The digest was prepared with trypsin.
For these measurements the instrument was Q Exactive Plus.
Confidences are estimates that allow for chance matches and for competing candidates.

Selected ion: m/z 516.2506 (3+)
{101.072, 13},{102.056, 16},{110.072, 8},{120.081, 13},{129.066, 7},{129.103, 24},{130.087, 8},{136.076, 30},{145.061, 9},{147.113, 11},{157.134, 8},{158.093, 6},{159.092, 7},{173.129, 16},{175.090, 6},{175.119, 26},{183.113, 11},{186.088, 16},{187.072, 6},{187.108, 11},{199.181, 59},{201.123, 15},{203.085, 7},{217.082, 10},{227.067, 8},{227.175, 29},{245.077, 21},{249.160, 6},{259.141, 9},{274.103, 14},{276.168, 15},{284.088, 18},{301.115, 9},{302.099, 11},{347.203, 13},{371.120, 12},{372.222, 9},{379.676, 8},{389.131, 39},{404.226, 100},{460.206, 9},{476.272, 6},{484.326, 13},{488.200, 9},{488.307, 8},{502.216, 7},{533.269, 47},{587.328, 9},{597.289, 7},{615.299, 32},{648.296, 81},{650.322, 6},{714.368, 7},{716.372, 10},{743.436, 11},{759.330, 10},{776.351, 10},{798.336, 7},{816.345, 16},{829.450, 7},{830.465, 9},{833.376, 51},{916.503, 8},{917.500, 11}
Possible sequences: {"LLSGEDVGQDEGATR": "99%"}
Modifications: none; Calculated mass: 1545.7271 Da; Error: +1.9 ppm; Intensity explained: 68%; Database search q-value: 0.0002
What each peak is:
{101.072, 13} "immonium Q",{102.056, 16} "immonium E",{110.072, 8} "n/a",{120.081, 13} "n/a",{129.066, 7} "internal GA",{129.103, 24} "n/a",{130.087, 8} "n/a",{136.076, 30} "n/a",{145.061, 9} "internal SG",{147.113, 11} "n/a",{157.134, 8} "n/a",{158.093, 6} "y1-NH3",{159.092, 7} "n/a",{173.129, 16} "n/a",{175.090, 6} "n/a",{175.119, 26} "y1",{183.113, 11} "n/a",{186.088, 16} "internal GQ",{187.072, 6} "internal GE",{187.108, 11} "n/a",{199.181, 59} "a2",{201.123, 15} "n/a",{203.085, 7} "n/a",{217.082, 10} "internal ED-CO",{227.067, 8} "internal ED-H2O",{227.175, 29} "b2",{245.077, 21} "internal ED",{249.160, 6} "n/a",{259.141, 9} "y2-NH3",{274.103, 14} "internal SGE",{276.168, 15} "y2",{284.088, 18} "internal GED-H2O",{301.115, 9} "internal GQD",{302.099, 11} "internal GED",{347.203, 13} "y3",{371.120, 12} "n/a",{372.222, 9} "n/a",{379.676, 8} "y7-H2O²⁺",{389.131, 39} "internal SGED",{404.226, 100} "y4",{460.206, 9} "n/a",{476.272, 6} "n/a",{484.326, 13} "n/a",{488.200, 9} "n/a",{488.307, 8} "n/a",{502.216, 7} "n/a",{533.269, 47} "y5",{587.328, 9} "n/a",{597.289, 7} "b6-H2O",{615.299, 32} "b6",{648.296, 81} "y6",{650.322, 6} "n/a",{714.368, 7} "b7",{716.372, 10} "n/a",{743.436, 11} "n/a",{759.330, 10} "y7-NH3",{776.351, 10} "y7",{798.336, 7} "n/a",{816.345, 16} "y8-NH3",{829.450, 7} "n/a",{830.465, 9} "n/a",{833.376, 51} "y8",{916.503, 8} "n/a",{917.500, 11} "n/a"
Probably mixed in: LSSPAVITDK (2+, m/z 515.79): y1 at 147.113 | b2 at 201.123 | y4 at 476.272 | y7 at 743.436 | y8 at 830.465 | y9 at 917.500